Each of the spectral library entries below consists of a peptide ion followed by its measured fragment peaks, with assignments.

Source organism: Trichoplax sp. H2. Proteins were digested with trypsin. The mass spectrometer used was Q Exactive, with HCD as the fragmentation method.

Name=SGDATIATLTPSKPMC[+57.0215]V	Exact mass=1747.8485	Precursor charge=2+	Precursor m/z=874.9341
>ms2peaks
{125.187, 6}, {129.102, 34}
{136.075, 8}, {138.054, 6}
{175.118, 9}, {183.148, 7}
{196.728, 7}, {197.129, 7} "internal TI-H2O"
{204.087, 8}, {215.139, 12} "internal TI"
{229.099, 11} "internal PM", {236.276, 8}
{242.151, 8}, {246.154, 15}
{258.106, 8}, {260.086, 12} "b3"
{278.116, 40} "y2", {313.187, 52} "internal PSK"
{331.124, 15} "b4", {361.152, 8}
{373.143, 7}, {389.128, 11} "internal PMC[+57.0215]"
{414.161, 45} "b5-H2O", {414.232, 10} "internal TPSK"
{432.171, 12} "b5", {506.210, 61} "y4"
{509.233, 7}, {527.244, 40} "b6-H2O"
{598.286, 9} "b7-H2O", {642.339, 8}
{681.322, 10}, {818.386, 100} "y7"
{821.548, 8}, {919.435, 51} "y8"
{947.454, 17}, {948.443, 37}
{1133.572, 14} "y10", {1204.606, 30} "y11"
{1387.704, 12}, {1574.530, 8}
How sure: very strong

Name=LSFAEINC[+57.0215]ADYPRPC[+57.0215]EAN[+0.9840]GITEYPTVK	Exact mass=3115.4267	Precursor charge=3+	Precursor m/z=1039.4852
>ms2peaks
{235.107, 15} "internal SF", {243.133, 6} "internal EI"
{246.182, 7} "y2", {285.164, 7}
{306.143, 13} "internal SFA", {314.172, 9} "internal AEI"
{330.181, 49} "b3-H2O", {348.154, 15} "internal FAE"
{348.193, 12} "b3", {385.645, 9}
{417.175, 8}, {419.226, 11} "b4"
{435.185, 9} "internal SFAE", {444.283, 63} "y4"
{503.251, 8}, {530.259, 29} "b5-H2O"
{548.271, 40} "b5", {607.344, 32} "y5"
{837.425, 9} "y7", {916.941, 53} "y16^2+"
{920.614, 9}, {998.475, 66} "y17^2+"
{999.461, 11}, {1007.533, 37} "y9"
{1055.991, 10} "y18^2+", {1056.489, 15} "y18^2+ M+1"
{1091.508, 52} "y19^2+", {1171.531, 16} "y20^2+"
{1172.030, 28} "y20^2+ M+1", {1228.547, 51} "y21^2+"
{1229.039, 100} "y21^2+ M+1", {1276.573, 9} "y22-NH3^2+"
{1285.079, 37} "y22^2+", {1349.600, 31} "y23^2+"
{1350.587, 10}, {1385.119, 31} "y24^2+"
{1528.215, 8}, {1685.033, 9}
How sure: strong

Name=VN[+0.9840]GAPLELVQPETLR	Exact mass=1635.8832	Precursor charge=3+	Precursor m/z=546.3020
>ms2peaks
{116.070, 2}, {120.081, 12}
{129.102, 9}, {130.086, 4}
{131.070, 1}, {133.076, 2}
{133.086, 43}, {136.075, 7}
{143.118, 2}, {147.112, 2}
{158.092, 2} "y1-NH3", {159.076, 2}
{169.134, 1}, {171.113, 1}
{173.128, 2}, {175.119, 16} "y1"
{177.112, 10}, {183.148, 10} "internal PL-CO"
{185.165, 6} "internal LV-CO", {187.070, 2}
{187.144, 3} "internal TL-CO", {197.128, 2} "internal TL-H2O"
{199.108, 2} "internal PE-CO", {199.180, 2}
{201.123, 2}, {209.092, 2} "internal PE-H2O"
{209.306, 1}, {211.144, 10} "internal PL"
{213.160, 5} "internal LV", {215.139, 2} "internal TL"
{217.081, 2}, {219.149, 2}
{226.119, 2} "internal QP", {227.102, 5} "internal PE"
{228.134, 12} "internal VQ", {228.169, 2}
{233.164, 5}, {243.132, 2} "internal LE"
{244.093, 3} "internal N[+0.9840]GA", {261.159, 3}
{261.973, 2}, {286.140, 2}
{288.202, 2} "y2", {294.180, 1}
{297.154, 1}, {308.176, 23} "y5^2+"
{315.169, 1}, {328.150, 2} "internal PET"
{340.186, 18} "internal PLE", {341.220, 3} "internal LVQ"
{343.162, 2} "b4", {360.226, 2}
{363.200, 14} "y6-H2O^2+", {367.172, 8}
{389.250, 20} "y3", {411.225, 2} "internal APLE"
{411.745, 2}, {414.123, 1}
{421.243, 2}, {428.250, 1}
{440.211, 2} "b5", {442.280, 2}
{453.271, 9} "internal PLEL", {464.775, 5}
{480.269, 2}, {500.281, 2} "y4-H2O"
{518.292, 8} "y4", {525.304, 2}
{552.341, 5} "internal PLELV", {560.335, 1}
{562.286, 1}, {583.273, 5}
{597.329, 2} "y5-H2O", {598.320, 2} "y5-NH3"
{615.345, 100} "y5", {619.309, 2}
{664.327, 2} "b7-H2O", {666.949, 1}
{668.370, 1}, {677.635, 1}
{678.344, 2}, {682.339, 24} "b7"
{696.356, 8}, {703.426, 5}
{708.380, 1}, {725.394, 6} "y6-H2O"
{726.384, 14} "y6-NH3", {743.403, 25} "y6"
{751.415, 2}, {767.430, 3} "a8"
{777.408, 2} "b8-H2O", {795.424, 21} "b8"
{806.512, 2}, {822.478, 2}
{825.442, 1} "y7-NH3", {831.477, 3}
{832.491, 1}, {842.470, 9} "y7"
{955.545, 1} "y8", {1298.543, 2}
How sure: strong

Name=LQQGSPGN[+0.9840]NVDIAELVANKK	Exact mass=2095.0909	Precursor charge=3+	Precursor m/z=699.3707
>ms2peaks
{147.113, 17} "y1", {155.081, 4} "internal PG"
{157.061, 4}, {169.061, 7}
{169.134, 4}, {175.119, 6}
{185.165, 4}, {186.087, 14} "internal QG"
{186.124, 21} "internal NV-CO", {197.129, 9}
{199.181, 3}, {201.086, 6} "internal AE"
{201.123, 7} "internal DI-CO", {208.097, 19}
{214.118, 10} "internal NV", {214.155, 7} "a2"
{215.102, 7} "internal VD", {215.139, 3}
{216.098, 8}, {225.123, 45} "b2-NH3"
{226.083, 4}, {226.120, 7}
{228.135, 7}, {229.118, 3} "internal DI"
{230.077, 4} "internal N[+0.9840]N", {239.114, 4}
{240.099, 12}, {242.150, 96} "b2"
{243.150, 9}, {244.092, 7}
{246.146, 3}, {255.108, 11} "internal QGS-H2O"
{256.093, 8}, {257.124, 8} "internal QQ"
{259.176, 4}, {260.197, 3}
{270.109, 12} "internal PGN[+0.9840]", {273.120, 15} "internal QGS"
{275.208, 9} "y2", {325.188, 9}
{353.183, 4} "b3-NH3", {361.187, 3}
{366.140, 8}, {367.126, 3}
{370.209, 12} "b3", {384.151, 29} "internal PGN[+0.9840]N"
{389.250, 16} "y3", {436.764, 5} "y8^2+"
{442.267, 28}, {455.228, 6}
{456.317, 29}, {460.288, 37} "y4"
{483.221, 9} "internal PGN[+0.9840]NV", {496.252, 9} "b5-H2O"
{514.261, 9} "b5", {528.285, 19}
{550.817, 3} "y10^2+", {559.357, 22} "y5"
{577.295, 3}, {598.245, 24} "internal PGN[+0.9840]NVD"
{600.350, 3} "y11^2+", {612.987, 12}
{655.674, 8}, {657.374, 20} "y12^2+"
{672.440, 22} "y6", {678.342, 11}
{682.356, 7}, {714.889, 12} "y13^2+"
{738.309, 4}, {743.399, 6} "y14^2+"
{772.371, 7}, {782.913, 11} "y15-H2O^2+"
{783.418, 15} "y15-NH3^2+", {791.926, 100} "y15^2+"
{801.480, 18} "y7", {810.541, 3}
{825.414, 4}, {835.446, 11} "y16^2+"
{855.446, 4} "y17-NH3^2+", {863.949, 14} "y17^2+"
{871.492, 3}, {872.519, 38} "y8"
{908.443, 10}, {910.458, 9}
{911.431, 3}, {918.975, 20} "y18-H2O^2+"
{919.474, 38} "y18-NH3^2+", {920.463, 7}
{927.983, 9} "y18^2+", {985.602, 20} "y9"
{1026.484, 5}, {1039.488, 6}
{1100.630, 33} "y10", {1123.568, 3}
{1186.552, 8}, {1199.713, 13}
{1200.697, 6}, {1313.741, 10} "y12"
{1485.789, 6} "y14", {1582.841, 6} "y15"
How sure: very strong

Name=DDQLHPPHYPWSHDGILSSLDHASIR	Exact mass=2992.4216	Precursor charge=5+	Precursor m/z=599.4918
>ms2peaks
{212.139, 8}, {213.086, 22}
{223.154, 17} "internal LH-CO", {231.060, 55} "b2"
{234.123, 17}, {235.117, 42} "internal HP"
{244.091, 9} "internal DQ", {248.086, 22}
{251.149, 50} "internal LH", {256.143, 20} "internal PW-CO"
{261.971, 30}, {270.143, 7}
{273.133, 14} "internal HY-CO", {284.137, 21} "internal PW"
{286.139, 8} "internal DGI", {288.201, 9} "y2"
{292.167, 75} "y5^2+", {301.127, 16} "internal HY"
{332.166, 15}, {349.680, 21} "y6^2+"
{353.214, 8}, {359.118, 51} "b3"
{362.180, 18}, {375.233, 43} "y3"
{379.205, 14} "internal QLH", {383.185, 8}
{388.250, 7}, {400.266, 8}
{401.282, 14}, {446.270, 81} "y4"
{449.739, 19} "y8^2+", {456.717, 41}
{461.881, 8}, {462.207, 7}
{470.715, 47} "b8^2+", {471.210, 38}
{472.204, 19} "b4", {487.731, 17}
{493.254, 56} "y9^2+", {495.232, 16} "internal PPHY"
{501.335, 16}, {502.245, 26}
{507.597, 23} "y14^3+", {538.247, 14}
{548.355, 37}, {548.521, 19}
{548.769, 17}, {549.796, 60} "y10^2+"
{552.244, 24} "b9^2+", {559.244, 17}
{572.376, 38}, {573.033, 15}
{575.919, 8} "b14^3+", {581.271, 29}
{583.328, 62} "y5", {587.753, 24}
{592.793, 19}, {596.086, 9} "prec-NH3^5+"
{597.046, 86}, {597.297, 100}
{609.259, 50} "b5", {624.988, 8}
{625.314, 24}, {627.059, 21}
{630.300, 15}, {630.982, 80} "y17^3+"
{631.558, 22}, {634.330, 8}
{634.851, 38} "y12^2+", {643.411, 54}
{644.294, 21}, {685.337, 28} "y18^3+"
{687.341, 32}, {687.590, 32}
{692.362, 30} "y13^2+", {692.852, 8}
{693.346, 19}, {698.350, 40} "y6"
{716.350, 14}, {731.362, 18}
{734.369, 7}, {760.886, 15} "y14^2+"
{761.896, 23}, {762.388, 7}
{763.711, 8}, {770.364, 7}
{795.728, 40} "y21^3+", {804.397, 25} "y15^2+"
{811.431, 8} "y7", {843.522, 15}
{846.416, 7}, {898.474, 27} "y8"
{940.423, 40} "b8", {945.969, 20} "y17^2+"
{985.496, 52} "y9", {1039.503, 8}
{1098.590, 29} "y10", {1099.579, 13}
{1103.480, 9} "b9", {1163.477, 9}
How sure: very strong